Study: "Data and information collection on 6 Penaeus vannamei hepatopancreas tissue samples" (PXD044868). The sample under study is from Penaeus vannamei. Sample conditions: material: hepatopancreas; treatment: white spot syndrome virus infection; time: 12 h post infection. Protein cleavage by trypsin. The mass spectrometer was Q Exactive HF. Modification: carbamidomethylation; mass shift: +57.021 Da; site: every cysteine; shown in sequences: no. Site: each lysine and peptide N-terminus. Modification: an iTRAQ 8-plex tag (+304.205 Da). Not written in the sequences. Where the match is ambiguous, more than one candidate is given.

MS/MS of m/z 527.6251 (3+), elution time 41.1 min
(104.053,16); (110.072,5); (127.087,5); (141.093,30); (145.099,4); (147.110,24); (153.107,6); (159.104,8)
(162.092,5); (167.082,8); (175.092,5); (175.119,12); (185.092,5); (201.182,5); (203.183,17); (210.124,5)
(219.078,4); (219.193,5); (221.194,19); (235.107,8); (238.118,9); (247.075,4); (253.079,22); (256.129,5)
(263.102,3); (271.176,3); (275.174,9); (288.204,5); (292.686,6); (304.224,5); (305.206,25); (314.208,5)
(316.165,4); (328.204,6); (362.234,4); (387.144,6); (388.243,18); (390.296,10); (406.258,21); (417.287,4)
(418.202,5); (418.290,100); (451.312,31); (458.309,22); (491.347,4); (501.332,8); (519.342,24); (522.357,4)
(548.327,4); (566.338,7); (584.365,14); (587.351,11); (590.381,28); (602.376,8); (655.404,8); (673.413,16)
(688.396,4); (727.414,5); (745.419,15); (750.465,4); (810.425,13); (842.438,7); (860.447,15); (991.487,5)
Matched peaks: y1 +R 175.119 | y2 +I 288.204 | y4 +GL 458.309 | y5 +E 587.351 | y6 +T 688.396 | y7 +G 745.419 | y8 +D 860.447 | y9 +M 991.487 | b1 +T 406.258 | b2 +I 519.342 | b3 +A 590.381 | y2-NH3 271.176 | y7-H2O 727.414 | y8-H2O 842.438 | b2-H2O 501.332 | a2 491.347 | imm M 104.053
Top hit: TIAMDGTEGLIR (0.99)
Elemental formula: C60[13C]7H117N18[15N]O22S
Theoretical neutral mass: 1579.8546 Da
Order not shown by the fragments: G9-L10